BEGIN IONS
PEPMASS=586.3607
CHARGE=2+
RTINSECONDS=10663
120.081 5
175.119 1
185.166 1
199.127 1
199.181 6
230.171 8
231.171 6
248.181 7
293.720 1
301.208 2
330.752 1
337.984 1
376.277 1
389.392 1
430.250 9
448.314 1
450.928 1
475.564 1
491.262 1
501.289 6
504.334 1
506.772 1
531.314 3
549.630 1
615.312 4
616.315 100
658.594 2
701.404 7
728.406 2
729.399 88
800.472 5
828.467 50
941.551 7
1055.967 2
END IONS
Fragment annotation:
* 231.171 = y2 +LV
* 301.208 = b1 +(+229.16)-A
* 430.250 = b2 +E
* 501.289 = b3 +A
* 616.315 = b4 +D
* 729.399 = b5 +I
* 828.467 = b6 +V
* 941.551 = b7 +L
* 701.404 = a5
* 800.472 = a6
* 230.171 = tag ion
Top hit: (+229.16)-AEADIVLLV
Assignment confidence: 0.99
Formula: C51[13C]4H95N10[15N]O16
Theoretical neutral mass: 1170.7063 Da
Matched intensity: 85%
Cleavages seen: 7 of 8
Protein match: Collagen alpha-1(XII) chain (COL12A1, Q99715)
Observed mass: 1170.707 Da
Peptide ends: one end was not made by the enzyme
Stretches of unproven order: L8-V9

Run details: Taxonomy: Homo sapiens. Proteins were cut into peptides with trypsin. The spectra come from Q Exactive, and fragmentation was by HCD.